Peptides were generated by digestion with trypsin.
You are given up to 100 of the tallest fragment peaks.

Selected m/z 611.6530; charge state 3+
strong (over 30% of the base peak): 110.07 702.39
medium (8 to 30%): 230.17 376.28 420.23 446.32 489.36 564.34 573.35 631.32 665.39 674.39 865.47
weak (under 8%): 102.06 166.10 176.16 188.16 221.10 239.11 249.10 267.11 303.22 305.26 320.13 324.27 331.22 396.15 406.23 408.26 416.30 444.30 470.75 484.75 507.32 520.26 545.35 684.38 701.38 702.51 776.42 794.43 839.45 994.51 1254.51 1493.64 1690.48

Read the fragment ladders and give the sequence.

The precursor at m/z 611.6530, charge 3+, has a neutral mass of 1831.937 Da.

We read the y series from the C-terminus, starting from water plus a proton (19.018):
y1 376.28: +357.26 = K(+229.16)
y2 507.32: +131.04 = M
y3 564.34: +57.02 = G
y4 665.39: +101.05 = T
y5 794.43: +129.04 = E
y6 865.47: +71.04 = A
y7 994.51: +129.04 = E
The last y ion falls 838.43 short of MH+, which corresponds to an unresolved gap

Stepping through the b ions from the N-terminus, beginning from a proton (1.007):
b1 331.22: +330.21 = T with the terminal +229.16
b2 444.30: +113.08 = L/I
b3 573.35: +129.05 = E
b4 702.39: +129.04 = E
b5 839.45: +137.06 = H

The peptide comes out as (+229.16)-TLEEHEAETGMK(+229.16), calculated mass 1831.939 Da. The masses do not tell L from I, so that choice is not read from the ladders.

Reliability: almost certain
Assigned peaks:
102.06,imm. E
110.07,imm. H
230.17,cleaved tag
239.11,internal-EH-CO
249.10,internal-EH-H2O
267.11,internal-EH
303.22,a_1
331.22,b_1
376.28,y_1
396.15,internal-EEH
416.30,a_2
420.23,b_5^2
444.30,b_2
484.75,b_6^2
507.32,y_2
520.26,b_7^2
545.35,a_3
564.34,y_3
573.35,b_3
665.39,y_4
674.39,a_4
684.38,b_4-H2O
702.39,b_4
776.42,y_5-H2O
794.43,y_5
839.45,b_5
865.47,y_6
994.51,y_7